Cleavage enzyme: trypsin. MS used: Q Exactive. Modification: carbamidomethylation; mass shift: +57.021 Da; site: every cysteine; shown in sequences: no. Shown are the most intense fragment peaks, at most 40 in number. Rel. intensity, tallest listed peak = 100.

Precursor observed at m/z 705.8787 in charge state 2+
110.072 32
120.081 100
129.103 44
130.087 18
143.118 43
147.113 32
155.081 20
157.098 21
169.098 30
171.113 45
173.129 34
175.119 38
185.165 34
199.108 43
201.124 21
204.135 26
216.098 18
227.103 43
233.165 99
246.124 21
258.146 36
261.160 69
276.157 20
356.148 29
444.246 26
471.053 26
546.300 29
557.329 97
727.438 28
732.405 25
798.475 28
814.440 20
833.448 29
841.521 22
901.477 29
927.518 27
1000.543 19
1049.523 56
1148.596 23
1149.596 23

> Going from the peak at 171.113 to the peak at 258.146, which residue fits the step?
The gap amounts to 87.033; the matching residue is serine (S) at residue mass 87.032.

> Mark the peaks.
y1 147.113; y2 276.157; y5 557.329; y7 727.438; y8 798.475; y9 927.518; b2 171.113; b3 258.146; y1-H2O 129.103; y1-NH3 130.087; a2 143.118; int(PEE) 356.148

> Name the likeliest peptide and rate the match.
GLSPEEAGLPAIEK
Posterior probability: 99%

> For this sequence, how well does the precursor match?
theoretical_mz=705.8774; error=+1.9 ppm.

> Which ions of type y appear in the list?
y1, y2, y5, y7, y8 and y9.

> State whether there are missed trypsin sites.
It has none.

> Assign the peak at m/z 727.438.
The annotation at m/z 727.438 is y7, which stands for the last 7 residues (GLPAIEK), charge 1+.